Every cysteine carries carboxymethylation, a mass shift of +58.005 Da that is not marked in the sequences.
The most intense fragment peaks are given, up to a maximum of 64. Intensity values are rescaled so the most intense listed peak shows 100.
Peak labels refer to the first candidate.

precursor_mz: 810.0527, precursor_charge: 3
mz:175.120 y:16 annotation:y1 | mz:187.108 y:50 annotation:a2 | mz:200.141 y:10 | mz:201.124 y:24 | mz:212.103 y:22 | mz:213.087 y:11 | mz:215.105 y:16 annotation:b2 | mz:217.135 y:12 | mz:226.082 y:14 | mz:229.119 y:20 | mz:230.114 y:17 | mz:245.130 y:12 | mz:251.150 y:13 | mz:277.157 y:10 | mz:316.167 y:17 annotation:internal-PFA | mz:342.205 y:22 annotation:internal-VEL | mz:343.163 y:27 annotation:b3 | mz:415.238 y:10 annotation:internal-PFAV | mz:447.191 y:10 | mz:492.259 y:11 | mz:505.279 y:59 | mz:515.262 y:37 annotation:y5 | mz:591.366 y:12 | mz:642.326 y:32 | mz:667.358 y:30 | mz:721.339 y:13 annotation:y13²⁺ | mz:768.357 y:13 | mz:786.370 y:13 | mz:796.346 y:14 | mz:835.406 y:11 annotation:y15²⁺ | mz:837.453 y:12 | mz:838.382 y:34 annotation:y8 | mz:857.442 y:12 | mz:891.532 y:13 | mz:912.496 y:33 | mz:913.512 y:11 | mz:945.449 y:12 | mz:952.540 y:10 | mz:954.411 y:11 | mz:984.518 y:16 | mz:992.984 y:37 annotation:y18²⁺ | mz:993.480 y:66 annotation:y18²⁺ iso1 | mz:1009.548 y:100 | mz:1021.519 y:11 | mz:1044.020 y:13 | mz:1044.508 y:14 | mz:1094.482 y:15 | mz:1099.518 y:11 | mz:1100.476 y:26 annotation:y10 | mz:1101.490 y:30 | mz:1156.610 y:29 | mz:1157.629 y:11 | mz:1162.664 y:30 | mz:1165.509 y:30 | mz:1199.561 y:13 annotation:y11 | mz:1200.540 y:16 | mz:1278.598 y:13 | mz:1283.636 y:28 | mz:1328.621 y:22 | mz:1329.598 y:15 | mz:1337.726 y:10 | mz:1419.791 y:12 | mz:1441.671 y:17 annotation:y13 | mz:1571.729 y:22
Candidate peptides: {"DVQTPFAVELEVFDGHEPEGGR": 0.90}
Monoisotopic mass: 2427.1343 Da; Bonds covered: 10 of 21; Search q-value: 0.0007; Order not shown by the fragments: D1-V2, P5-A7, V8-E9, L10-E11, F13-D14, G15-E17, P18-G21

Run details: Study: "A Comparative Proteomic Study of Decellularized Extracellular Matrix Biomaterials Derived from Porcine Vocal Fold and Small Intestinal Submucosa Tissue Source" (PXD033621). The specimen is from Sus scrofa. The study compares the proteomes of decellularized extracellular matrix (dECM) biomaterials from two porcine tissue sources. Native vocal fold tissue, vocal fold dECM, and a commercial small intestinal submucosa dECM were each analysed in six runs. Experimental condition: material: vocal fold; treatment: decellularized. Enzyme used for proteolysis: trypsin. The mass spectrometer used for acquisition was Orbitrap Fusion.